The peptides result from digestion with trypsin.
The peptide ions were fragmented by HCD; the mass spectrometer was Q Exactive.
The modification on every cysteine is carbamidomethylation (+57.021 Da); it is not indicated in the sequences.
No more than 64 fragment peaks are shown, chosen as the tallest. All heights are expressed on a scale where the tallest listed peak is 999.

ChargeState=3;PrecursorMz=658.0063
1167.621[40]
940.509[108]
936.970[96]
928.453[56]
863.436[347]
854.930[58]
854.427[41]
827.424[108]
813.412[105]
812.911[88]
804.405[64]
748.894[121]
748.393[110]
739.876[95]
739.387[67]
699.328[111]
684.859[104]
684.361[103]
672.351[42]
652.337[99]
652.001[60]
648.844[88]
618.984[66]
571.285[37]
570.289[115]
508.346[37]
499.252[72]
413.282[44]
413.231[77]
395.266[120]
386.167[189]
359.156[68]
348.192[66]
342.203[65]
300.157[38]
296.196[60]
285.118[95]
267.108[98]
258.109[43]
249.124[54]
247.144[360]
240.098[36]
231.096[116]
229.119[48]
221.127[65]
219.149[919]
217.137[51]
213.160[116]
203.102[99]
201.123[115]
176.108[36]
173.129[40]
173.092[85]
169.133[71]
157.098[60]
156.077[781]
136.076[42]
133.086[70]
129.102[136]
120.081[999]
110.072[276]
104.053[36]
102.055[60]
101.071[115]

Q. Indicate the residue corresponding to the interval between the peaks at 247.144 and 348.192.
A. Between the peaks lies a gap of 101.048, matching threonine (T), for which the residue mass is 101.048.

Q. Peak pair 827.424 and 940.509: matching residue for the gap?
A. Here the gap is 113.085, a match for leucine or isoleucine (L/I) with its residue mass of 113.084.

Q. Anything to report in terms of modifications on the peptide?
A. None to report.

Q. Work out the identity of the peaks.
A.
156.077: y1 +H
285.118: y2 +E
386.167: y3 +T
499.252: y4 +I
570.289: y5 +A
699.328: y6 +E
827.424: y7 +K
940.509: y8 +L
648.844: y11^2 +ENL
684.361: y12^2 +A
748.393: y13^2 +Q
812.911: y14^2 +E
863.436: y15^2 +T
936.970: y16^2 +F
247.144: b2 +VF
348.192: b3 +T
267.108: y2-18
739.387: y13-18^2
739.876: y13-17^2
804.405: y14-17^2
854.427: y15-18^2
854.930: y15-17^2
928.453: y16-17^2
219.149: a2
652.001: parent-18^3
203.102: int(TE-28)
221.127: int(FT-28)
231.096: int(TE)
240.098: int(EQ-18)
249.124: int(FT)
258.109: int(EQ)
359.156: int(TEQ)
101.071: immonium Q
102.055: immonium E
110.072: immonium H
120.081: immonium F
652.337: parent-18^3+i
684.859: y12^2+i
748.894: y13^2+i
813.412: y14^2+i

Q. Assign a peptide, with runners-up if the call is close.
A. VFTEQAENLLKEAITEH [0.99]

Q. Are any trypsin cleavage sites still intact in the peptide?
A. The peptide has 1, after K11.